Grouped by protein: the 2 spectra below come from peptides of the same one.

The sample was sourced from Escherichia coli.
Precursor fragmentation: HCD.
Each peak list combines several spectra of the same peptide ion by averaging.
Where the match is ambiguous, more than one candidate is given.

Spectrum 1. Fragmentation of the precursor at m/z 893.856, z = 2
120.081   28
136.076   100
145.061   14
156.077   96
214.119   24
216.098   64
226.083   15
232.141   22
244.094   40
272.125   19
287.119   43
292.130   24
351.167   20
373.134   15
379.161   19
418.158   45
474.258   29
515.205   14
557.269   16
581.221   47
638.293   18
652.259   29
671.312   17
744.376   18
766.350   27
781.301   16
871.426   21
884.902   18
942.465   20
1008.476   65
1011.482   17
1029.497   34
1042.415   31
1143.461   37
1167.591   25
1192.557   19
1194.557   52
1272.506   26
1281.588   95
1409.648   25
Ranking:
- GDVNEETFNEAYMMH - 99%
Annotated peaks: y1 (156.077) | y2 (287.119) | y3 (418.158) | y4 (581.221) | y5 (652.259) | y6 (781.301) | y8 (1042.415) | y9 (1143.461) | y10 (1272.506) | b3 (272.125) | b5 (515.205) | a2 (145.061) | internal VN (214.119) | internal NE-28 (216.098) | internal NE-18 (226.083) | internal NE (244.094) | internal NEE (373.134) | imm. F (120.081) | imm. Y (136.076)

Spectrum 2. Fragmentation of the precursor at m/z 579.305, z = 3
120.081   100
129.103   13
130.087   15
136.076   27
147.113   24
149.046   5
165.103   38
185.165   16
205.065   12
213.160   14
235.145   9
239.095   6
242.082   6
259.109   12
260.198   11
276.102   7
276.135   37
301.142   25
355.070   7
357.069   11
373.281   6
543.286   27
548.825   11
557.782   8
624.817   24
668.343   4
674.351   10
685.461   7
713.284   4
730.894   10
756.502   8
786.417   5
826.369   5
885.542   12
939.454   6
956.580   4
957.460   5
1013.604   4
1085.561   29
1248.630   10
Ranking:
- FQIVYPNDRDDLLK - 99%
Annotated peaks: y1 (147.113) | y2 (260.198) | y3 (373.281) | y9 (1085.561) | y9^2 (543.286) | y11^2 (674.351) | y12^2 (730.894) | b2 (276.135) | y1-18 (129.103) | y1-17 (130.087) | b2-17 (259.109) | internal IV-28 (185.165) | internal IV (213.160) | internal PNDRDD (713.284) | imm. F (120.081) | imm. Y (136.076)

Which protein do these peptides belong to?
Inducible lysine decarboxylase (cadA, P0A9H3).

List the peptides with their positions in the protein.
FQIVYPNDRDDLLK (31-44), GDVNEETFNEAYMMH (382-396).

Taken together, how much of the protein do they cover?
4%, that is 29 of 715 residues.